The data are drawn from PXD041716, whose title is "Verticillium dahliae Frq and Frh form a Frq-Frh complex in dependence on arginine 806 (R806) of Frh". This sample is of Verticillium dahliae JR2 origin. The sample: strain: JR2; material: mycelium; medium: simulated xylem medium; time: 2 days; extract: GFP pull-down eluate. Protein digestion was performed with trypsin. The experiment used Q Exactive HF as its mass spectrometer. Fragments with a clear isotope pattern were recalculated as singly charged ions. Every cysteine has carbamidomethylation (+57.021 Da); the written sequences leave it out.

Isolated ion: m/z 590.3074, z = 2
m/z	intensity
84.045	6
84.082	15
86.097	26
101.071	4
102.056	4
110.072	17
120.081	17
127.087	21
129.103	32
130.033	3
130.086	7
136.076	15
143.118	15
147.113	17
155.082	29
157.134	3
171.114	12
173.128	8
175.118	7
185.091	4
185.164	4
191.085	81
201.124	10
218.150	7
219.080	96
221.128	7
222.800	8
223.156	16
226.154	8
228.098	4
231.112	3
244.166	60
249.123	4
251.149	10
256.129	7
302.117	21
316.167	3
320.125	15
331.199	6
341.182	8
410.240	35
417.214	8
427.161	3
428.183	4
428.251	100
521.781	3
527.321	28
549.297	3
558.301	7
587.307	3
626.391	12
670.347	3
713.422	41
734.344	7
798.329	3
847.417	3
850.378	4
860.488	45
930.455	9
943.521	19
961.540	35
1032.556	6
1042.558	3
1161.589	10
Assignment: M[Oxidation]ATFSVVPSPK (firm)
Chemical formula: C53H86N12O16S
Theoretical neutral mass: 1178.6005 Da
Error: -0.3 ppm
Matched intensity: 73%
Observed mass: 1178.600 Da
Specificity: one end was not made by the enzyme
Order not shown by the fragments: M1-A2
Peak identities:
147.113 → y1
244.166 → y2
331.199 → y3
428.251 → y4
527.321 → y5
626.391 → y6
713.422 → y7
860.488 → y8
961.540 → y9
219.080 → b2
320.125 → b3
129.103 → y1-H2O
130.086 → y1-NH3
226.154 → y2-H2O
410.240 → y4-H2O
943.521 → y9-H2O
155.082 → b2-CH4SO
256.129 → b3-CH4SO
302.117 → b3-H2O
734.344 → b7-H2O
191.085 → a2
185.091 → int. PS
221.128 → int. TF-CO
231.112 → int. TF-H2O
249.123 → int. TF
84.082 → imm. K-NH3
120.081 → imm. F